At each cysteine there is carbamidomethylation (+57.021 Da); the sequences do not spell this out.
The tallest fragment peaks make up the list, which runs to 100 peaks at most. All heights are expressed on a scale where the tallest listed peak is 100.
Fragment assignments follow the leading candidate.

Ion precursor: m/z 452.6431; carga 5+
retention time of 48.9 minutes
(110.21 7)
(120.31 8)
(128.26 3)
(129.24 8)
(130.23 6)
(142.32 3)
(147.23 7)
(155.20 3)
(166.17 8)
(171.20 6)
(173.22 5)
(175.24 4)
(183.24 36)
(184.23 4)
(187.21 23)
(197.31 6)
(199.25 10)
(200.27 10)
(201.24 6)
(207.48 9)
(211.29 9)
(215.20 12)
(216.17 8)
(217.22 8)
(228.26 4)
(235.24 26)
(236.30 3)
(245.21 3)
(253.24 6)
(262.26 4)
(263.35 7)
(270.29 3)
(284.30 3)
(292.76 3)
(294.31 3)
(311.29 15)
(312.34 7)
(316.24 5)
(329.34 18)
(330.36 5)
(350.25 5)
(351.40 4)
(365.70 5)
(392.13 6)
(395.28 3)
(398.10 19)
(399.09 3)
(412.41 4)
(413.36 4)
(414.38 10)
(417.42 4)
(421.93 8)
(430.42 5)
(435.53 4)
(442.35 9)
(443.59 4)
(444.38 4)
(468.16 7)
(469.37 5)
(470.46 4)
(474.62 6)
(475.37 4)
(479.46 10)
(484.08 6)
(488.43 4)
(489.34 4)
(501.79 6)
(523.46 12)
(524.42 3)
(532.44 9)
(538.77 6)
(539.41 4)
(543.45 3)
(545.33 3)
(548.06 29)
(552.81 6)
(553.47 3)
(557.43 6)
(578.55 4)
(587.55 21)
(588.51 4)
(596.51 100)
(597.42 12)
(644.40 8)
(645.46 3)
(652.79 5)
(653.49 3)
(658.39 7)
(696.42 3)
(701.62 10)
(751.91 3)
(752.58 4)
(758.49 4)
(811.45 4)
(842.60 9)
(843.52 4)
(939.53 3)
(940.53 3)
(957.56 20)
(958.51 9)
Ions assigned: imm(H) at 110.21 | y1 at 147.23 | a2 at 187.21 | b2 at 215.20 | y4++ at 235.24 | b3-H2O at 311.29 | b3 at 329.34 | y10+++ at 398.10 | a4 at 414.38 | b4 at 442.35 | y8++ at 479.46 | b5 at 543.45 | y9++ at 548.06 | y10++ at 596.51 | b6 at 658.39 | y12++ at 701.62 | y7 at 842.60 | y7 isotope at 843.52 | y8 at 957.56 | y8 isotope at 958.51
Interpretation: ITNITDVTPIPHN[+0.9840]GCRPPKK (prob. 85%) / another sequence or form (prob. 15%)
Modified residues: deamidation on N13 | Formula: C98H163N29O30S | Monoisotopic mass: 2258.1841 Da | Intensity explained: 43% | Neutral mass: 2258.179 Da | Order not fixed by the main ion series: I1-T2, V7-T8, P9-I10, G14-R16, P17-K19

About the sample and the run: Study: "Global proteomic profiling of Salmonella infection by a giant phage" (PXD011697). Sample details: organism: Salmonella enterica serovar Typhimurium; material: cells; medium: M9CA medium with glucose. The peptides result from digestion with trypsin. Which instrument? Orbitrap Fusion Lumos. The fragment scans are low resolution (about ±0.5 m/z).